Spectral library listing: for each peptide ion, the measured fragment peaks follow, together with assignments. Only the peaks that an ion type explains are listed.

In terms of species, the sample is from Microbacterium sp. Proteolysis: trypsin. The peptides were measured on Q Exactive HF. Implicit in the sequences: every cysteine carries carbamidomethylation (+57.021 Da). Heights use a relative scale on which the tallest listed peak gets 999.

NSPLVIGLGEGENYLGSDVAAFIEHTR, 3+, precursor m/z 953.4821
202.082(164) b2,211.144(753) int. PL,213.159(55) int. LV,250.118(56) int. NY-CO,276.166(152) y2,278.114(53) int. NY,
281.123(144) b3-H2O,282.106(81) b3-NH3,298.176(101) int. SPL,299.134(250) b3,301.113(63) int. GEN,310.212(564) int. PLV,
384.224(106) a4,394.207(48) b4-H2O,395.192(182) b4-NH3,397.245(58) int. SPLV,412.219(335) b4,413.224(346) y3,
423.296(101) int. PLVI,464.176(47) int. GENY,483.292(107) a5,493.278(119) b5-H2O,494.260(157) b5-NH3,511.288(300) b5,
542.268(368) y4,593.403(76) int. PLVIGL,606.363(67) b6-H2O,607.348(105) b6-NH3,624.373(114) b6,655.353(250) y5,
664.368(65) b7-NH3,681.393(50) b7,794.473(47) b8,802.425(386) y6,873.456(392) y7,944.495(534) y8,
1043.562(264) y9,1158.595(190) y10,1245.623(222) y11,1302.643(999) y12,1415.730(396) y13,1578.787(139) y14,
1692.829(136) y15
Est. probability: 99%

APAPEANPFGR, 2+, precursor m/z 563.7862
84.045(126) Imm-E-H2O,102.055(129) Imm-E,141.102(708) a2,169.097(999) b2,175.119(172) y1,227.103(323) int. PE,
240.135(340) b3,476.260(126) y4,661.341(187) y6,887.436(921) y8,958.476(183) y9
Est. probability: 99%